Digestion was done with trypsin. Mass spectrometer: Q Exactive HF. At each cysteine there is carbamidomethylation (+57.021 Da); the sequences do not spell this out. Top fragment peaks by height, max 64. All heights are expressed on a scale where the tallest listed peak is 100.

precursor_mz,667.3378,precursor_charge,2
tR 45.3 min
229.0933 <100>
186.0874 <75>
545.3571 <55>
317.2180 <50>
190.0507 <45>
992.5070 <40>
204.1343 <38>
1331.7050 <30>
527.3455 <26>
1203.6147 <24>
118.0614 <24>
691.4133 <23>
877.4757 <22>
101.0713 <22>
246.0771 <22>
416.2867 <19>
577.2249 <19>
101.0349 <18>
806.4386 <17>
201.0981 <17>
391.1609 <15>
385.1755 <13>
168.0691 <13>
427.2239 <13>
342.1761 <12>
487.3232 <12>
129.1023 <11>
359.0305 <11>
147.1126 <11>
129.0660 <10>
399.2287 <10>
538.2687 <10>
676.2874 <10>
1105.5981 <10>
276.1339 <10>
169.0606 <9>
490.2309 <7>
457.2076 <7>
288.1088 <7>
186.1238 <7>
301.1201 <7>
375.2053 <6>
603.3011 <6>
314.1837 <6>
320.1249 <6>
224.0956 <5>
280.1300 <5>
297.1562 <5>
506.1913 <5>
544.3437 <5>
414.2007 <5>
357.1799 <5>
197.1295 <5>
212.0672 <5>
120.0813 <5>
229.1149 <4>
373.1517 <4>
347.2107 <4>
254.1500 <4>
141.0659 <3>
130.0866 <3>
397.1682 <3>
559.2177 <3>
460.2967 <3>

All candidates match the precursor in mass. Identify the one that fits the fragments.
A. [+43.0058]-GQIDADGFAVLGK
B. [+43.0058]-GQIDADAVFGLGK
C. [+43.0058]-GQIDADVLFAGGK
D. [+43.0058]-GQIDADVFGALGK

[+43.0058]-GQIDADGFAVLGK, labeled A.

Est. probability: 85%
Fragment annotation: b1+ at 101.03 | imm Q at 101.07 | imm F at 120.08 | y1-H2O+ at 129.10 | y1-NH3+ at 130.09 | y1+ at 147.11 | y2-H2O+ at 186.12 | a2+ at 201.10 | y2+ at 204.13 | b2-NH3+ at 212.07 | b2+ at 229.09 | int GFA at 276.13 | a3+ at 314.18 | y3+ at 317.22 | int DGF at 320.12 | b3+ at 342.18 | int GFAV at 375.21 | int ADGF at 391.16 | y4+ at 416.29 | b4+ at 457.21 | y5+ at 487.32 | y7+ at 691.41 | y8+ at 806.44 | y9+ at 877.48 | y10+ at 992.51 | y11+ at 1105.60